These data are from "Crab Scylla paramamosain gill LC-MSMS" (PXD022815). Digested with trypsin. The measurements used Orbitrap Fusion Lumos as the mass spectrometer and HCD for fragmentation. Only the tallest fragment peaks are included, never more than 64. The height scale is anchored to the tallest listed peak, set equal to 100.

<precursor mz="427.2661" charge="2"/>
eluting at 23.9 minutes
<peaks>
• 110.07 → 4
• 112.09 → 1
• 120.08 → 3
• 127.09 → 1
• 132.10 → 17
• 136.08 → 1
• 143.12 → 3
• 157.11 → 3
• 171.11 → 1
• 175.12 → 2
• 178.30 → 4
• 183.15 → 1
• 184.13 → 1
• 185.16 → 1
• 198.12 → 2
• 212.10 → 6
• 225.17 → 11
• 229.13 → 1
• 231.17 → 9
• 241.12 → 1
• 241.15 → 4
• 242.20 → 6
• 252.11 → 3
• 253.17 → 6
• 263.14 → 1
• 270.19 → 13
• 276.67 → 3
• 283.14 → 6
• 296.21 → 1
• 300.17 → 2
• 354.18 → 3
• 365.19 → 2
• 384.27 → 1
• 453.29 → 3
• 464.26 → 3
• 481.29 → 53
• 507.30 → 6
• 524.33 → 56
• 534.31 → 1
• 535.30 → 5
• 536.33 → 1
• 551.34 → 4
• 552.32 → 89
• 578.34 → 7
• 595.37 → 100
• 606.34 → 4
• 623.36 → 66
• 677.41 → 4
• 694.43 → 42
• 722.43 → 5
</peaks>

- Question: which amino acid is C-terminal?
  It is leucine or isoleucine (L/I).

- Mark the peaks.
  y_1 +L 132.10; y_2 +V 231.17; b_2 +RI 270.19; b_4 +PN 481.29; b_4^2+ 241.15; b_5 +A 552.32; b_5^2+ 276.67; b_6 +A 623.36; b_7 +V 722.43; b_2-NH3 253.17; b_4-NH3 464.26; b_5-H2O 534.31; b_5-NH3 535.30; b_6-NH3 606.34; a_2 242.20; a_4 453.29; a_5 524.33; a_6 595.37; a_7 694.43; int. AV-CO 143.12; int. AV 171.11; int. PN 212.10; int. PNA 283.14; int. PNAA 354.18; Imm-R-NH3 112.09

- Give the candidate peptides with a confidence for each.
  RIPNAAVL (high)